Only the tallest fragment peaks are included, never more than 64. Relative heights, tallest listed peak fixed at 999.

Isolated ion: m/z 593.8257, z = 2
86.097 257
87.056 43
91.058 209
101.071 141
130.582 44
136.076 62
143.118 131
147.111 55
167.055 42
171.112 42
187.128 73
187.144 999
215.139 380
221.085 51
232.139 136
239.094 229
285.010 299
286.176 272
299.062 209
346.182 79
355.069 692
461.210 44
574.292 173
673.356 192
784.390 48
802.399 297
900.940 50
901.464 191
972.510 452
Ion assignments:
mz,ion
232.139,y2 +GR
346.182,y3 +N
461.210,y4 +D
574.292,y5 +L
673.356,y6 +V
802.399,y7 +E
901.464,y8 +V
972.510,y9 +A
215.139,b2 +TI
286.176,b3 +A
784.390,y7-H2O
187.144,a2
143.118,internal AV-CO
171.112,internal AV
86.097,imm. L/I
87.056,imm. N
Potential peptides: {"TIAVEVLDNGR": "confident, 99%"}
Modified residues: none
Formula: C50H87N15O18
Mass error: +1.3 ppm
Matched intensity: 63%
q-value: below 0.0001
Taxon: Chlamydomonas reinhardtii
Order not fixed by the main ion series: T1-I2, G10-R11

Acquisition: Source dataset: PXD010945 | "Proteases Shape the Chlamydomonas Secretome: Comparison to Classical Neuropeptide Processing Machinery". Source species: Chlamydomonas reinhardtii. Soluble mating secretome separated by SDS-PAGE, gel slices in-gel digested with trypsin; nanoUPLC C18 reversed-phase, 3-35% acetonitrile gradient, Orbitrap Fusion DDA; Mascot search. The sample: material: soluble secretome of mating gametes; extract: SDS-PAGE gel slice, tryptic digest. Protein cleavage by trypsin. Spectra were acquired on Orbitrap Fusion.